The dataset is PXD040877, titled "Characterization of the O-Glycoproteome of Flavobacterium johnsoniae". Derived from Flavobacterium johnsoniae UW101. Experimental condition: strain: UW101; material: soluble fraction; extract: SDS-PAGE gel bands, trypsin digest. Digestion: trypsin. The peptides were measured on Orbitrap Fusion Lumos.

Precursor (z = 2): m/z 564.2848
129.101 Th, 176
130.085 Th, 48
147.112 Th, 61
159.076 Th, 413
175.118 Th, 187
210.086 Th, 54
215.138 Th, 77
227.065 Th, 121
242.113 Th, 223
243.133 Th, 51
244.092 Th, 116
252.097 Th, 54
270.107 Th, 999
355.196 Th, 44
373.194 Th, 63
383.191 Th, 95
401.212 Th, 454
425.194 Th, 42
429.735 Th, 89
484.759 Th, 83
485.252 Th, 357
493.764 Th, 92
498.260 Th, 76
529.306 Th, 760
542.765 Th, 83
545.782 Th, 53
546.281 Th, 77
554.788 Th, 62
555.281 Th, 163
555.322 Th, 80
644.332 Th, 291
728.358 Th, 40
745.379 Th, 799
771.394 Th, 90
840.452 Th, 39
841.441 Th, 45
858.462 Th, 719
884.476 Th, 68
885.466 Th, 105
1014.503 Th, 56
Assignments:
175.118: y1
401.212: y3
529.306: y4
644.332: y5
745.379: y6
373.194: y6^2+
858.462: y7
429.735: y7^2+
493.764: y8^2+
270.107: b2
383.191: b3
728.358: y6-NH3
840.452: y7-H2O
841.441: y7-NH3
484.759: y8-H2O^2+
485.252: y8-NH3^2+
252.097: b2-H2O
242.113: a2
355.196: a3
555.281: prec-H2O^2+
215.138: LT internal
Best hit: (+26.02)-DQLTDKPER
Assignment confidence: highly likely
Calculated mass: 1126.5619 Da
Precursor mass error: -6.0 ppm
Cleavages seen: 7 of 8
Protein: GTPase Era (era, A5FIQ9)
Location: 180-188
Observed mass: 1126.555 Da
Order not fixed by the main ion series: P7-E8